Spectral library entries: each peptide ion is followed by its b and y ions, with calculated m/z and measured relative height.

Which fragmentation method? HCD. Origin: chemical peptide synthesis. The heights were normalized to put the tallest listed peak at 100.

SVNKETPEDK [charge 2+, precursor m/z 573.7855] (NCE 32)
147.113 [43](y1) 187.108 [52](b2)
262.140 [80](y2) 301.151 [19](b3)
391.182 [8](y3) 423.714 [9](y7^2+)
429.246 [5](b4) 480.735 [100](y8^2+)
488.235 [91](y4) 530.269 [18](y9^2+)
558.288 [21](b5) 589.283 [56](y5)
659.336 [36](b6) 718.325 [77](y6)
846.420 [47](y7) 885.431 [17](b8)
960.463 [93](y8) 1000.458 [17](b9)

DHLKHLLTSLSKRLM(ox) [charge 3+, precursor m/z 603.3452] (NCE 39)
166.053 [7](y1) 253.093 [100](b2)
279.137 [5](y2) 316.169 [4](b5^2+)
325.686 [4](y5^2+) 366.177 [29](b3)
372.711 [21](b6^2+) 382.228 [3](y6^2+)
425.744 [5](y7^2+) 429.253 [8](b7^2+)
435.238 [5](y3) 476.268 [7](y8^2+)
479.777 [2](b8^2+) 494.272 [6](b4)
523.293 [2](b9^2+) 532.810 [2](y9^2+)
563.333 [9](y4) 589.352 [3](y10^2+)
631.331 [4](b5) 650.365 [33](y5)
657.882 [7](y11^2+) 721.929 [3](y12^2+)
744.415 [9](b6) 763.449 [10](y6)
778.471 [4](y13^2+) 850.482 [20](y7)
857.499 [2](b7) 951.529 [25](y8)
1064.613 [9](y9) 1177.697 [3](y10)

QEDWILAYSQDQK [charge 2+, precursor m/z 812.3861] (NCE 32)
147.113 [10](y1) 258.108 [25](b2)
275.171 [27](y2) 373.135 [34](b3)
390.198 [24](y3) 518.257 [15](y4)
559.215 [19](b4) 605.289 [60](y5)
672.299 [9](b5) 768.352 [67](y6)
785.383 [3](b6) 839.389 [83](y7)
856.420 [2](b7) 952.473 [100](y8)
1065.557 [31](y9) 1251.637 [10](y10)
1366.664 [15](y11) 1495.706 [2](y12)

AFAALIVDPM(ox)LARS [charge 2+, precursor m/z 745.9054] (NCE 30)
106.050 [1](y1) 219.113 [33](b2)
262.151 [5](y2) 290.150 [74](b3)
333.188 [13](y3) 361.187 [57](b4)
446.272 [28](y4) 474.271 [54](b5)
587.355 [15](b6) 690.360 [100](y6)
805.387 [33](y7) 904.456 [71](y8)
1017.540 [55](y9) 1130.624 [22](y10)
1201.661 [9](y11) 1272.698 [4](y12)

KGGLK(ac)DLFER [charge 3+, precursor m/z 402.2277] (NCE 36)
175.119 [71](y1) 186.124 [5](b2)
226.119 [12](y3^2+) 243.145 [6](b3)
263.671 [5](b5^2+) 304.162 [45](y2)
356.229 [23](b4) 451.230 [100](y3)
526.335 [12](b5) 564.314 [38](y4)
641.362 [44](b6) 679.341 [34](y5)
754.446 [1](b7)

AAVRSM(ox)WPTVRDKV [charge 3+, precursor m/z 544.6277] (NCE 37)
118.086 [13](y1) 143.081 [16](b2)
242.150 [17](b3) 246.181 [6](y2)
316.663 [4](b6^2+) 398.251 [8](b4)
407.743 [18](y7^2+) 485.283 [9](b5)
517.309 [10](y4) 616.378 [19](y5)
632.318 [66](b6) 693.851 [5](b12^2+)
695.867 [4](y11^2+) 717.425 [45](y6)
745.401 [9](y12^2+) 757.898 [6](b13^2+)
780.919 [11](y13^2+) 814.478 [100](y7)
818.398 [13](b7) 1000.557 [5](y8)

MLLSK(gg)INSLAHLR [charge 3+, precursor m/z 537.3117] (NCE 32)
175.119 [16](y1) 213.135 [5](y3^2+)
245.132 [66](b2) 248.653 [4](y4^2+)
288.203 [14](y2) 348.711 [3](y6^2+)
358.216 [11](b3) 405.733 [4](y7^2+)
425.262 [44](y3) 445.248 [2](b4)
462.275 [7](y8^2+) 496.299 [63](y4)
583.344 [33](y9^2+) 609.383 [22](y5)
626.860 [100](y10^2+) 683.402 [98](y11^2+)
696.415 [39](y6) 739.944 [29](y12^2+)
810.458 [91](y7) 923.542 [59](y8)
1165.680 [3](y9) 1252.712 [7](y10)

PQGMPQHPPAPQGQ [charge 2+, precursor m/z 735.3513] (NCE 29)
147.076 [6](y1) 204.098 [6](y2)
226.119 [45](b2) 283.140 [40](b3)
414.181 [30](b4) 429.209 [44](y4)
500.246 [3](y5) 511.233 [2](b5)
521.250 [5](b10^2+) 528.765 [3](y10^2+)
597.299 [6](y6) 633.806 [13](b12^2+)
639.292 [4](b6) 662.317 [6](b13^2+)
686.825 [9](y13^2+) 694.352 [100](y7)
776.351 [45](b7) 831.411 [10](y8)
873.404 [5](b8) 970.456 [2](b9)
1041.493 [35](b10) 1056.522 [63](y10)
1187.563 [3](y11) 1244.584 [37](y12)
1266.605 [2](b12) 1372.643 [3](y13)

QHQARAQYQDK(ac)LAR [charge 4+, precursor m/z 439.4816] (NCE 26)
175.119 [22](y1) 180.124 [4](y3^2+)
246.156 [93](y2) 265.176 [9](y4^2+)
266.125 [6](b2) 322.690 [4](y5^2+)
346.683 [4](b6^2+) 359.240 [100](y3)
394.183 [1](b3) 410.712 [14](b7^2+)
492.244 [31](b8^2+) 529.346 [25](y4)
542.953 [1](y13^3+) 556.273 [6](b9^2+)
613.787 [64](b10^2+) 644.373 [44](y5)
698.839 [7](b11^2+) 820.417 [3](b7)
983.481 [1](b8) 1226.566 [5](b10)

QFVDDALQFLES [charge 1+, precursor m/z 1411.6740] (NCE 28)
276.134 [59](b2) 375.203 [37](b3)
490.230 [20](b4) 605.257 [37](b5)
623.304 [12](y5) 676.294 [82](b6)
789.378 [100](b7) 917.436 [55](b8)
1064.505 [43](b9) 1177.589 [14](b10)

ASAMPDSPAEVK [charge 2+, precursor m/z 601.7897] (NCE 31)
147.113 [3](y1) 159.076 [3](b2)
230.114 [22](b3) 246.181 [5](y2)
361.154 [3](b4) 421.716 [24](y8^2+)
487.237 [5](y9^2+) 543.314 [10](y5)
630.346 [20](y6) 745.373 [6](y7)
842.425 [100](y8) 973.466 [6](y9)
1044.503 [4](y10)

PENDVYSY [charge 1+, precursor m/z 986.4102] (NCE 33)
227.103 [22](b2) 269.113 [3](y2)
341.146 [20](b3) 432.177 [1](y3)
456.173 [100](b4) 555.241 [22](b5)
718.304 [4](b6) 805.336 [1](b7)

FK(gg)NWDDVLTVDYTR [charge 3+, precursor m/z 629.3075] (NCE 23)
175.119 [2](y1) 276.167 [3](y2)
327.166 [3](y5^2+) 377.690 [10](y6^2+)
390.214 [5](b2) 403.185 [3](b5^2+)
434.232 [15](y7^2+) 439.230 [11](y3)
460.698 [13](b6^2+) 504.257 [3](b3)
510.233 [17](b7^2+) 554.257 [51](y4)
566.775 [12](b8^2+) 617.299 [17](b9^2+)
653.325 [50](y5) 690.336 [2](b4)
724.346 [1](b11^2+) 754.373 [100](y6)
805.363 [5](b5) 867.457 [40](y7)
920.390 [32](b6) 966.525 [2](y8)
1019.458 [54](b7) 1081.552 [1](y9)
1132.542 [12](b8) 1233.590 [2](b9)